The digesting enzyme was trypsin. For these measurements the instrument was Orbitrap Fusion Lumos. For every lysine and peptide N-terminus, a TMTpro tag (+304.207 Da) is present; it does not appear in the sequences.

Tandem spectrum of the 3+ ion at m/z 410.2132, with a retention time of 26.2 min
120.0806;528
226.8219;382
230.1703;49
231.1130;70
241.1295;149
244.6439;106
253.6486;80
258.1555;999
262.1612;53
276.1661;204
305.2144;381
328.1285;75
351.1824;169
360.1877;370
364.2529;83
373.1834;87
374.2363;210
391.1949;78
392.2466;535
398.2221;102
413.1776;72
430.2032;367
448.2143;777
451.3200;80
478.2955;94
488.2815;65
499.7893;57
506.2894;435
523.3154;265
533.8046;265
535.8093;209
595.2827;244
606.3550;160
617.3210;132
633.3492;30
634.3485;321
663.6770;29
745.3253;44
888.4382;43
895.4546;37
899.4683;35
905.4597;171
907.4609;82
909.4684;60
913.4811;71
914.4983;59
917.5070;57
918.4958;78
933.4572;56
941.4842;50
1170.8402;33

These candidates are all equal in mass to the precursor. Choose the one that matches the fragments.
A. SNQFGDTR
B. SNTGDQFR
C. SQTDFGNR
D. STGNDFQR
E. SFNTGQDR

Candidate A: SNQFGDTR. For the b and y ions, the match counts are 7 for A, 3 for B, 1 for C, 1 for D and 1 for E.

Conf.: confident
Fragment assignments: imm. F 120.0806 | y2-H2O 258.1555 | y2 276.1661 | intact tag 305.2144 | a1 364.2529 | y3-H2O 373.1834 | y3 391.1949 | b1 392.2466 | y4-H2O 430.2032 | y4 448.2143 | a2 478.2955 | b2-H2O 488.2815 | b2 506.2894 | y5 595.2827 | a3 606.3550 | b3-NH3 617.3210 | b3 634.3485